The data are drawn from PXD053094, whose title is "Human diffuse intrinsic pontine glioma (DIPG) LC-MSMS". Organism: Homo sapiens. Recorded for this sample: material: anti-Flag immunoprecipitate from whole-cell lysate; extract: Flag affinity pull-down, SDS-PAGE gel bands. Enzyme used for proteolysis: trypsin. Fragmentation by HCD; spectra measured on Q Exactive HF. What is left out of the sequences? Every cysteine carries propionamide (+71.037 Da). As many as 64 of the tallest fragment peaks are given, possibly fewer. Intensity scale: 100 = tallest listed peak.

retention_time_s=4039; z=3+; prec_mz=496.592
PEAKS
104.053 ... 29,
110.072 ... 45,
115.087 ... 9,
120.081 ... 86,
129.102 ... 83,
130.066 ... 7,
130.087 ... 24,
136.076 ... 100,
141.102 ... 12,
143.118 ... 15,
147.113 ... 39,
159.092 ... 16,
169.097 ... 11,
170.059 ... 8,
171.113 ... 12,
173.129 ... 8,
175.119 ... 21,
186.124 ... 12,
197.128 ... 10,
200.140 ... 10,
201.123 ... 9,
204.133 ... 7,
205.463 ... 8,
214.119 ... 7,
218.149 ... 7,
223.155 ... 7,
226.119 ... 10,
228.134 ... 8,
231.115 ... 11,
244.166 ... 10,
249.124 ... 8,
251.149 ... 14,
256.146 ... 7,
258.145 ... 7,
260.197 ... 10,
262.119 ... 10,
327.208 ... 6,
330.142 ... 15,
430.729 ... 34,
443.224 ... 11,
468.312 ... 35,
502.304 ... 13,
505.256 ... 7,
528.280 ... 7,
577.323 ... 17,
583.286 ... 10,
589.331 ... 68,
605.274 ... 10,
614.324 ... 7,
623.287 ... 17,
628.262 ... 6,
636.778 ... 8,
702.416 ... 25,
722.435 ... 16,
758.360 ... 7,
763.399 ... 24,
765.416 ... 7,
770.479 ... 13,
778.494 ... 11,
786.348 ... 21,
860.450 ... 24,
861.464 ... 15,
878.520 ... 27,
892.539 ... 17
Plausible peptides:
1. KEMFSYLSNQIK (prob. 99%)
Formula: C67H106N16O20S
Calculated monoisotopic mass: 1486.7490 Da
Bond coverage: 7 of 11
Species: Homo sapiens
Neutral mass: 1486.754 Da
Explained peaks: 104.053 Imm-M, 120.081 Imm-F, 129.102 y_1-H2O, 130.087 y_1-NH3, 136.076 Imm-Y, 147.113 y_1, 258.145 b_2, 260.197 y_2, 330.142 int(SNQ), 443.224 int(LSNQ), 502.304 y_4, 589.331 y_5, 605.274 b_5-H2O, 623.287 b_5, 702.416 y_6, 758.360 a_6, 786.348 b_6